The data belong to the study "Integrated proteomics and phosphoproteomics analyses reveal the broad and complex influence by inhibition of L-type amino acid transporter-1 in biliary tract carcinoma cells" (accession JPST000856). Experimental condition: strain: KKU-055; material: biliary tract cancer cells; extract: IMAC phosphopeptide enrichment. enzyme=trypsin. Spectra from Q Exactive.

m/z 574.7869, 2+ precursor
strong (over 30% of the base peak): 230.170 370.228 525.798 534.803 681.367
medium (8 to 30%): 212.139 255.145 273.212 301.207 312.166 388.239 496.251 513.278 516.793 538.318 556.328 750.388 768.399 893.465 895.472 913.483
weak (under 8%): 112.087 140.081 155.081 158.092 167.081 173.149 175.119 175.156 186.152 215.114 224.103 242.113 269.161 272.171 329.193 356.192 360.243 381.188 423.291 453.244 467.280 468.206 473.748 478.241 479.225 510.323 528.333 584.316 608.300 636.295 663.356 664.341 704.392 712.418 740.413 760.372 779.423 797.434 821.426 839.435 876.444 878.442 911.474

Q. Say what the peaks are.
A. 175.12 [y1+ +R]; 272.17 [y2+ +P]; 329.19 [y3+ +G]; 513.28 [y5+ +PS]; 584.32 [y6+ +A]; 681.37 [y7+ +P]; 301.21 [b1+ +[TMT6plex]-A]; 468.21 [b2+ +S[Phospho]]; 636.30 [b4+ +PA]; 158.09 [y1-NH3+]; 255.15 [y2-NH3+]; 312.17 [y3-NH3+]; 496.25 [y5-NH3+]; 663.36 [y7-H2O+]; 664.34 [y7-NH3+]; 750.39 [y8-H3PO4+]; 370.23 [b2-H3PO4+]; 467.28 [b3-H3PO4+]; 538.32 [b4-H3PO4+]; 779.42 [b7-H3PO4+]; 273.21 [a1+]; 608.30 [a4+]; 525.80 [p-H3PO4++]; 155.08 [int GP]; 224.10 [int PSG-H2O]; 242.11 [int PSG]; 112.09 [imm. R-NH3]; 230.17 [tag ion]

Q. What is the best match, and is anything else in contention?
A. [TMT6plex]-AS[Phospho]PAPSGPR
Conf.: firm

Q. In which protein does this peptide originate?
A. RNA-binding protein 20 (RBM20, Q5T481), residues 31 to 39.

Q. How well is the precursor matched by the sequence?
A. The expected m/z is 574.7868, making the error +0.2 ppm.

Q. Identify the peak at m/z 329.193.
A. m/z 329.193 is labelled y3+, which refers to the last 3 residues (GPR), charge 1+.